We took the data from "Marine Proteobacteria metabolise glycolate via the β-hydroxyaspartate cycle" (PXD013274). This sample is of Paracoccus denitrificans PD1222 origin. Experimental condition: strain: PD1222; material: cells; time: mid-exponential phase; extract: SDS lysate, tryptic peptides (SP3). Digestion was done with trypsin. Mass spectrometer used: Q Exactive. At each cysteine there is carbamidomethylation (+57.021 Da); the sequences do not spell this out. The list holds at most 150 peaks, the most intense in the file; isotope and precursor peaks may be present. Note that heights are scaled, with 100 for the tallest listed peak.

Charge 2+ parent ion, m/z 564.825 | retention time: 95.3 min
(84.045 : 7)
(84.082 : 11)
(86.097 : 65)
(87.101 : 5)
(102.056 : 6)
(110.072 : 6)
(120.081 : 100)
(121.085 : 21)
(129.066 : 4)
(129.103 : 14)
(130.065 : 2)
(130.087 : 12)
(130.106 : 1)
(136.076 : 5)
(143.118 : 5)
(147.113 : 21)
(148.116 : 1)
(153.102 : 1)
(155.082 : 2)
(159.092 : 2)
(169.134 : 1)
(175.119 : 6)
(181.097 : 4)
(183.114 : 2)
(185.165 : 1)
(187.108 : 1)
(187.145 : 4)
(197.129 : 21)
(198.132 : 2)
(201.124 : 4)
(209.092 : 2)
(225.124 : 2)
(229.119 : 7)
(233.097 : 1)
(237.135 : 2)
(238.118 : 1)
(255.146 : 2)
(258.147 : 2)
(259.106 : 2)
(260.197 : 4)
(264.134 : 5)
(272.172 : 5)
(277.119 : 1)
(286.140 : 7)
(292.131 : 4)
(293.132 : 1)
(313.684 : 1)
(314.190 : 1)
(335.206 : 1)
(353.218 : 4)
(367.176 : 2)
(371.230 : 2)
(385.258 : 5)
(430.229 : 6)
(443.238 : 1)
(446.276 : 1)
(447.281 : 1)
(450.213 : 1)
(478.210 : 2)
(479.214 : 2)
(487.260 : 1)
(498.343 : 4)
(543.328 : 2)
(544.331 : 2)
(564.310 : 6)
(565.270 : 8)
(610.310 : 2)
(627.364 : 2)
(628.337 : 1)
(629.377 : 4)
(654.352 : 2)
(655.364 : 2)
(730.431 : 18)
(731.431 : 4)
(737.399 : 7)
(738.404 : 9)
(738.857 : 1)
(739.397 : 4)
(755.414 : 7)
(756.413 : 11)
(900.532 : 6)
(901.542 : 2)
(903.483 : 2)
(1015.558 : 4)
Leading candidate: LDGITMLLPR
Reliability: 99%
Share of listed intensity explained: 28%; Bonds covered: 9 of 9; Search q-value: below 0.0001; Protein: Filamentation induced by cAMP protein Fic (Pden_3305, A1B787); Species: Paracoccus denitrificans; Stretches of unproven order: none
Fragment ions: y1 (175.119), y2 (272.172), y3 (385.258), y4 (498.343), y5 (629.377), y6 (730.431), y8 (900.532), y9 (1015.558), b2 (229.119), b3 (286.140), y2-NH3 (255.146), a2 (201.124), a3 (258.147), immonium L/I (86.097), immonium L/I isotope (87.101), y6 isotope (731.431), y8 isotope (901.542)